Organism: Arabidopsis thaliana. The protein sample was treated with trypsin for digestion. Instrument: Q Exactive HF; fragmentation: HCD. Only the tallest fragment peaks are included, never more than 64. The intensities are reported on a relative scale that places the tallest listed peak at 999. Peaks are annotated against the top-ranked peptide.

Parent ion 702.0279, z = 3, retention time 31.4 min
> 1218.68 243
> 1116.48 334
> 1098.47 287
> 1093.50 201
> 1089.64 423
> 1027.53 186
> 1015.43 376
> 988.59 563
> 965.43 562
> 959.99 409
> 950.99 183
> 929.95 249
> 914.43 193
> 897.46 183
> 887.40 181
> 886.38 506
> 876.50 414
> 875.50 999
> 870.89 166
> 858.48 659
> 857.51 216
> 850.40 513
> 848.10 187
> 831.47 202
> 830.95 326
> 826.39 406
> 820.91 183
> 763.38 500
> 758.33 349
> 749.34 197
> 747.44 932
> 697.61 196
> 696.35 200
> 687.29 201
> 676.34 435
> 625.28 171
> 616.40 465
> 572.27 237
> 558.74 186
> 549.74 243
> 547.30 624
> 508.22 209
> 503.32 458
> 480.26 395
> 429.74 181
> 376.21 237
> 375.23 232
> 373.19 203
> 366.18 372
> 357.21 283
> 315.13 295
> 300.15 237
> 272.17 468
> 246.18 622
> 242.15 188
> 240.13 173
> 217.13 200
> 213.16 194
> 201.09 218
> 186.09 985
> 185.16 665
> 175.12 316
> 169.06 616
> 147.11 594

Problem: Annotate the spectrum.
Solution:
147.11,y1+
169.06,b2-NH3+
186.09,b2+
242.15,LQ internal
246.18,y2+
315.13,b3+
357.21,y3-H2O+
375.23,y3+
429.74,y7-NH3++
503.32,y4+
508.22,b9++
549.74,b10-H2O++
558.74,b10++
572.27,b5+
616.40,y5+
687.29,b6+
696.35,parent-NH3+++
747.44,y6+
758.33,b7+
830.95,y14++
858.48,y7-NH3+
875.50,y7+
886.38,b8+
929.95,b16++
950.99,y16-H2O++
959.99,y16++
988.59,y8+
1015.43,b9+
1089.64,y9+
1098.47,b10-H2O+
1116.48,b10+
1218.68,y10+

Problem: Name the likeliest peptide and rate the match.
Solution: GQEEKDAQETLQMLKEVK (99%)

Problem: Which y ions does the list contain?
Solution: y1, y2, y3, y4, y5, y6, y7, y8, y9, y10, y14 and y16.